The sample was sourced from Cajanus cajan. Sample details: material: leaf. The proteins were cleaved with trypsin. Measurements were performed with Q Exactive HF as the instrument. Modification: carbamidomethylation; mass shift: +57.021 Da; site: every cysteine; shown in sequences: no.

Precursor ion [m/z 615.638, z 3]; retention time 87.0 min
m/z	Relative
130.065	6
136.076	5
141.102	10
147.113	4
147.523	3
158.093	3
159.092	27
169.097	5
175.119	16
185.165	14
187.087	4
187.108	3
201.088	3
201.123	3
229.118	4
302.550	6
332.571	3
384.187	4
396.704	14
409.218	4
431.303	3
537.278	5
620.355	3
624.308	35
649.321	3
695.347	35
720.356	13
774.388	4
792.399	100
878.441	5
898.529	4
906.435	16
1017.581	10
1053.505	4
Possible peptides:
1. KYDLEAWFPASQAYR (0.99)
PTMs: none | Molecular formula: C87H121N21O24 | Calculated mass: 1843.8893 Da | Matched intensity: 83% | Bond coverage: 9 of 14 | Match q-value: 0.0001 | Protein's organism: Cajanus cajan | Measured neutral mass: 1843.892 Da | Order not shown by the fragments: K1-E5, A13-Y14
Labelled peaks:
Imm-Y: 136.076
int. PA-CO: 141.102
y(1)-NH3: 158.093
Imm-W: 159.092
int. PA: 169.097
y(1): 175.119
int. EA: 201.088
int. DL-CO: 201.123
int. DL: 229.118
int. PASQ: 384.187
y(7) 2+: 396.704
y(3): 409.218
y(4): 537.278
y(5): 624.308
b(5): 649.321
y(6): 695.347
b(6): 720.356
y(7)-H2O: 774.388
y(7): 792.399
a(7): 878.441
b(7): 906.435
b(8): 1053.505